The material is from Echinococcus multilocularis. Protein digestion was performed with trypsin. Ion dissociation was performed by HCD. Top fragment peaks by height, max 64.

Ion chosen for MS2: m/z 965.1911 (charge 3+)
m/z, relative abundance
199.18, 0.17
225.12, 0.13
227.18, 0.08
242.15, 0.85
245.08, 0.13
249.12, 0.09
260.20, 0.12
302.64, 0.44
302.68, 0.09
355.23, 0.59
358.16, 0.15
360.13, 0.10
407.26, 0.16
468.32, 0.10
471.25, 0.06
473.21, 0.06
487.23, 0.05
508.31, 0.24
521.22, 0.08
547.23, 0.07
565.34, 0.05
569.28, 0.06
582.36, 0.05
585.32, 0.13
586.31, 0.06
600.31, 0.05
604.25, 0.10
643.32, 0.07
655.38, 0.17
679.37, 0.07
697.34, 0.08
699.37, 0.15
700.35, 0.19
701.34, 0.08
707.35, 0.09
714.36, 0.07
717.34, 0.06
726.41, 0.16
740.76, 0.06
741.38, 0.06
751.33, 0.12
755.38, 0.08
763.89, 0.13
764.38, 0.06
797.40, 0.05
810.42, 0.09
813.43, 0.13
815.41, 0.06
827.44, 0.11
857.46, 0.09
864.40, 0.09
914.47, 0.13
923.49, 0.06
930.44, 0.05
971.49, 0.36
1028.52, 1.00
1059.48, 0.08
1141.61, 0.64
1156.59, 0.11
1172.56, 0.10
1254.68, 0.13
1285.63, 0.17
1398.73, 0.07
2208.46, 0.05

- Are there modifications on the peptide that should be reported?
  No, there is none to report.

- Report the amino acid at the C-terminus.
  The residue is lysine (K).

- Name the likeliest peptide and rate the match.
  1. IQLINNMLDKVDELIIGGGMAFTFLK - 99%

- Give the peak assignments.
  199.18 (int. LI-28); 225.12 (b(2)-17); 227.18 (int. LI); 242.15 (b(2)); 245.08 (int. DE); 249.12 (int. FT); 260.20 (y(2)); 355.23 (b(3)); 358.16 (int. DEL); 360.13 (int. NNM); 407.26 (y(3)); 468.32 (b(4)); 471.25 (int. DELI); 508.31 (y(4)); 565.34 (b(5)-17); 582.36 (b(5)); 655.38 (y(5)); 679.37 (b(6)-17); 699.37 (b(12)^2); 726.41 (y(6)); 755.38 (b(13)-17^2); 763.89 (b(13)^2); 810.42 (b(7)-17); 827.44 (b(7)); 857.46 (y(7)); 914.47 (y(8)); 923.49 (b(8)-17); 971.49 (y(9)); 1028.52 (y(10)); 1141.61 (y(11)); 1156.59 (y(21)^2); 1254.68 (y(12))

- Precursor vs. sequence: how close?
  Calculated m/z: 965.1904; error: +0.7 ppm.